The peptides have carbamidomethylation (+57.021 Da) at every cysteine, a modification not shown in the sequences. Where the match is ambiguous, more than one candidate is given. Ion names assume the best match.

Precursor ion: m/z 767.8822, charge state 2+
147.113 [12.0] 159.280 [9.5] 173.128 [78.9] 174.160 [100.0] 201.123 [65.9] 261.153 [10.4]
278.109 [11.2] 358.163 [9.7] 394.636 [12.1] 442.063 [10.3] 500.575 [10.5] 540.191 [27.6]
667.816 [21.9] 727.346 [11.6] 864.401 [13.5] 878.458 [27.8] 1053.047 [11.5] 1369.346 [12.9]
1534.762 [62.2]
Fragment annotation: {"y(1)": 147.113, "y(2)": 261.153, "y(6)": 727.346, "y(7)": 864.401, "y(11)++": 667.816, "b(2)": 201.123, "a(2)": 173.128, "precursor": 1534.762}
Proposed sequence: SLLDEIHTAMYNK (90%)
Chemical formula: C67H107N17O22S | Monoisotopic mass: 1533.7497 Da | Precursor error: +0.1 ppm

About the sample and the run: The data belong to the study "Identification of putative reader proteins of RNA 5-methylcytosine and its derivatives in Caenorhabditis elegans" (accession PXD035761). The sample originates from Caenorhabditis elegans. Conditions of this sample: material: whole worm lysate, RNA bait pulldown; time: gravid adult; medium: NGM plates with E. coli HB101. Enzyme used for proteolysis: trypsin. Acquired on Q Exactive. Note that fragments of known charge are reported as if singly charged.